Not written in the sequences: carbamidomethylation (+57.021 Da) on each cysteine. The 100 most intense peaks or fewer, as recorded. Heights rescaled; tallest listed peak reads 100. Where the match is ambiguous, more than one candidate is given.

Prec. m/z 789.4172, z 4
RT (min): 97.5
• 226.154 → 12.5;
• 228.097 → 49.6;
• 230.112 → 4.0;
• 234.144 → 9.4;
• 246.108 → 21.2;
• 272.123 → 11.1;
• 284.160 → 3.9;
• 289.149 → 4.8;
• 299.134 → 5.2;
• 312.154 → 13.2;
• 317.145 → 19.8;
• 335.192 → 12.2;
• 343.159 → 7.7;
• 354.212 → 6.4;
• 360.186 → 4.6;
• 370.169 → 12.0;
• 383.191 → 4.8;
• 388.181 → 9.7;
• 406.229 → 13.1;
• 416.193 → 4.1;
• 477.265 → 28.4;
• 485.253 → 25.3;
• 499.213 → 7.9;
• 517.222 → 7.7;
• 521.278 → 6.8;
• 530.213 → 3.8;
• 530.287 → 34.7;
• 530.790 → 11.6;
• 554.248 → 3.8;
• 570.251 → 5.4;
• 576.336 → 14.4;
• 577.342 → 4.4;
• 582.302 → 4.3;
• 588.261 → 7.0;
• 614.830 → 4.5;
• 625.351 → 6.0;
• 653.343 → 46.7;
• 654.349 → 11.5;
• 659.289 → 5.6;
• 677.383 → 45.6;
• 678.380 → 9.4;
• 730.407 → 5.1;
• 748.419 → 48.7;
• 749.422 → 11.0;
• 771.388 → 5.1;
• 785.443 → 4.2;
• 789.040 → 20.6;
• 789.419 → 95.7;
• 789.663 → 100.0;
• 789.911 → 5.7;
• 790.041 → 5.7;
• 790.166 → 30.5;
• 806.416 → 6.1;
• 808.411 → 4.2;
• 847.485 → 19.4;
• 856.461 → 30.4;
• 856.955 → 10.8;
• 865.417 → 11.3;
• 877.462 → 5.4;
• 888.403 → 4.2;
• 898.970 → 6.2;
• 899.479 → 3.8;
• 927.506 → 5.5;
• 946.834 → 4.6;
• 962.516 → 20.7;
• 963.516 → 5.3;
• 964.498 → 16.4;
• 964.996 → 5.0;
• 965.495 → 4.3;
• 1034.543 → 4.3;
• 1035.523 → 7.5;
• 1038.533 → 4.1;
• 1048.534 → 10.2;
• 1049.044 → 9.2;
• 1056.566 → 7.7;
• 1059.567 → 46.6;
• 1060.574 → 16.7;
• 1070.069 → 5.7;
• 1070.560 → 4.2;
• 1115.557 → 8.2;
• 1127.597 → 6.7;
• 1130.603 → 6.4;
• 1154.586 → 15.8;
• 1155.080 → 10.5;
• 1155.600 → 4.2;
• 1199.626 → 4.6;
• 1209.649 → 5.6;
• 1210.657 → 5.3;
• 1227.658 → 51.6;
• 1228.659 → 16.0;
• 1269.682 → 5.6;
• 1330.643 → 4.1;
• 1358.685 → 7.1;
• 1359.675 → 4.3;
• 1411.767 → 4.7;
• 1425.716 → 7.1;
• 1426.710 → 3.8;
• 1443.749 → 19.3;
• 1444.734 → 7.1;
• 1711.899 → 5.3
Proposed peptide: SSAAAEAAQTKVQSIPKQMPAPDVATVAATSK
Chance of being right: 0.99
PTMs: none; Molecular formula: C134H228N38O47S; Calculated monoisotopic mass: 3153.6340 Da; Precursor mass error: +1.8 ppm; Share of listed intensity explained: 71%; Cleavages seen: 24 of 31; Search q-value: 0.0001; Residues the ladder does not order: S1-A3, Q9-T10, Q13-S14, P16-Q18, S31-K32
Assigned peaks:
- 226.154: PK internal
- 228.097: b3-H2O
- 230.112: QT internal
- 234.144: y2
- 246.108: b3
- 272.123: AAE internal
- 289.149: a4
- 299.134: b4-H2O
- 312.154: PDV internal
- 317.145: b4
- 335.192: y3
- 343.159: AAAE internal
- 354.212: PKQ internal
- 360.186: a5
- 370.169: b5-H2O
- 383.191: APDV internal
- 388.181: b5
- 406.229: y4
- 477.265: y5
- 485.253: PKQM internal
- 499.213: b6-H2O
- 517.222: b6
- 521.278: y11-H2O++
- 530.287: y11++
- 530.790: y11++ iso1
- 570.251: b7-H2O
- 576.336: y6
- 577.342: y6 iso1
- 582.302: PKQMP internal
- 588.261: b7
- 653.343: PKQMPA internal
- 654.349: PKQMPA internal iso1
- 659.289: b8
- 677.383: y7
- 678.380: y7 iso1
- 730.407: y8-H2O
- 748.419: y8
- 749.422: y8 iso1
- 847.485: y9
- 856.461: y17++
- 856.955: y17++ iso1
- 888.403: b10
- 898.970: b18++
- 899.479: b18++ iso1
- 946.834: y28+++
- 962.516: y10
- 963.516: y10 iso1
- 964.498: b19++
- 964.996: b19++ iso1
- 965.495: b19++ iso2
- 1048.534: b21++
- 1049.044: b21++ iso1
- 1059.567: y11
- 1060.574: y11 iso1
- 1070.069: y21++
- 1115.557: b12
- 1130.603: y12
- 1154.586: b23++
- 1155.080: b23++ iso1
- 1209.649: y13-H2O
- 1210.657: y13-H2O iso1
- 1227.658: y13
- 1228.659: y13 iso1
- 1330.643: b14
- 1358.685: y14
- 1425.716: b15-H2O
- 1426.710: b15-H2O iso1
- 1443.749: b15
- 1711.899: y17

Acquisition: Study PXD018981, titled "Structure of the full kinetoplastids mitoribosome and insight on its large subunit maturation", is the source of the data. The study covers Leishmania tarentolae and Trypanosoma cruzi cruzi. The protease used was trypsin. Spectrometer: Q Exactive.